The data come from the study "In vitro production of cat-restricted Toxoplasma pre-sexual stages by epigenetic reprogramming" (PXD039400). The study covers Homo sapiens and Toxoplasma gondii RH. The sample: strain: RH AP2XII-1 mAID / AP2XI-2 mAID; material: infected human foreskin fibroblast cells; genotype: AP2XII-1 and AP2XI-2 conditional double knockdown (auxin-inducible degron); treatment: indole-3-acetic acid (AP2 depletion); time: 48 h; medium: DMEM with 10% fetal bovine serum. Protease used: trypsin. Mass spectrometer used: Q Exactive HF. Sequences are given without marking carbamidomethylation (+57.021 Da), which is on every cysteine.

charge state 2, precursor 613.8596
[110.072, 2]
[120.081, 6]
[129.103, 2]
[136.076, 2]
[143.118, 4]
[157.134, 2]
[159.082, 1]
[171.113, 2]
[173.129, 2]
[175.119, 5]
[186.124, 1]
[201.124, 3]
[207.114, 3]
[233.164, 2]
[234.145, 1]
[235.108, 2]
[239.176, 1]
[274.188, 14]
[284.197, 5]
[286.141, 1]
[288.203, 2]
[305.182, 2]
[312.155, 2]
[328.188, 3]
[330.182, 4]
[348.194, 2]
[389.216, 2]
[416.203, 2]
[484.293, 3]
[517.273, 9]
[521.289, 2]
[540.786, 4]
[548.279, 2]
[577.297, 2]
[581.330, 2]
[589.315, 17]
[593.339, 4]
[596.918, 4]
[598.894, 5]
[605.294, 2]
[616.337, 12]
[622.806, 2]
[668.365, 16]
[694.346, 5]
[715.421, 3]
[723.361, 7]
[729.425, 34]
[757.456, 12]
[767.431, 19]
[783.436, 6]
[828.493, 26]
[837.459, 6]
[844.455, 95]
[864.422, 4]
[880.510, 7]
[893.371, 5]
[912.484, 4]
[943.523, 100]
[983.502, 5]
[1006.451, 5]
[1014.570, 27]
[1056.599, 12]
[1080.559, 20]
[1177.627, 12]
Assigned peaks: 175.12 (y1) | 274.19 (y2) | 389.22 (y3) | 517.27 (y4) | 616.34 (y5) | 729.43 (y6) | 844.46 (y7) | 943.52 (y8) | 1056.60 (y9) | 171.11 (b2) | 284.20 (b3) | 143.12 (a2) | 328.19 (internal IVD)
Candidate: GLIVDIVQDVR - 99%
Calculated mass: 1225.7030 Da; Error: +1.3 ppm; Intensity explained: 51%; Backbone bonds with an ion: 9 of 10; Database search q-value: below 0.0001; Protein: deoxyhypusine synthase (BN1205_061760, B6KM84); Protein positions: 345-355; Organism: Toxoplasma gondii; Neutral mass: 1225.705 Da